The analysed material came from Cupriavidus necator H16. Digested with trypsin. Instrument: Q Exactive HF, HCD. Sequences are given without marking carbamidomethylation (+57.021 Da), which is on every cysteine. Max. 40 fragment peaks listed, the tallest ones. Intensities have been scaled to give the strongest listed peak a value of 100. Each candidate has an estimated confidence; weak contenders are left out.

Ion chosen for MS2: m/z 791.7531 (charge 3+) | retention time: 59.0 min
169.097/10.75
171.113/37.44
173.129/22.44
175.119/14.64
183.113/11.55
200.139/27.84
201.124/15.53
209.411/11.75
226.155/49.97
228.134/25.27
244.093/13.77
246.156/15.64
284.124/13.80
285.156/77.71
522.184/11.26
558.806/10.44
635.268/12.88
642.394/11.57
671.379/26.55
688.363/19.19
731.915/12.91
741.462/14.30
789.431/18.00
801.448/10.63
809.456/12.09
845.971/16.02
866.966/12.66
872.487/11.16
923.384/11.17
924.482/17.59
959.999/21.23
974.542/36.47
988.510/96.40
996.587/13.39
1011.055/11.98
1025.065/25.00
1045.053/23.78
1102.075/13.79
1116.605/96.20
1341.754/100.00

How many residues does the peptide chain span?
It has 22 residues.

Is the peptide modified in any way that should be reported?
No, there is none to report.

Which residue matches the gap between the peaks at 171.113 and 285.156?
Difference 114.043, in line with asparagine (N) (residue mass 114.043).

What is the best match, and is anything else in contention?
GLNLGADDYLPKPFAIAELEAR
Estimated probability: 0.99
Could also be: none

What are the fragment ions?
175.119 = y1 | 246.156 = y2 | 688.363 = y6 | 801.448 = y7 | 872.487 = y8 | 1116.605 = y10 | 558.806 = y10²⁺ | 1341.754 = y12 | 671.379 = y12²⁺ | 809.456 = y14²⁺ | 866.966 = y15²⁺ | 924.482 = y16²⁺ | 959.999 = y17²⁺ | 988.510 = y18²⁺ | 1045.053 = y19²⁺ | 1102.075 = y20²⁺ | 171.113 = b2 | 285.156 = b3 | 200.139 = internal-LN-CO | 226.155 = internal-PK | 228.134 = internal-LN | 244.093 = internal-GAD